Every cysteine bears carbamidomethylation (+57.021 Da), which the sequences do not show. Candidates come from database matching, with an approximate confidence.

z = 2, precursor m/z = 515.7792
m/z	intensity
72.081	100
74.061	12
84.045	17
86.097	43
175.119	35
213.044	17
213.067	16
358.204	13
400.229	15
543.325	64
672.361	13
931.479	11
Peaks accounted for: immonium V 72.08, immonium T 74.06, immonium E-H2O 84.05, immonium L/I 86.10, y1 175.12, y3-NH3 358.20, y5 543.33, y6 672.36, y9 931.48
Hits: {"VSTAEPALSR": "high"}
Modified residues: none
Formula: C43H75N13O16
Monoisotopic mass: 1029.5455 Da
Matched intensity: 87%
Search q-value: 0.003
Order not shown by the fragments: S2-A4, P6-S9

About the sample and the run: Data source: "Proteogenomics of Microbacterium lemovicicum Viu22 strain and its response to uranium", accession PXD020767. Biological source: Microbacterium sp. LEw-1055. Sample details: strain: Viu22. Enzyme: trypsin. Note that the instrument was Q Exactive HF.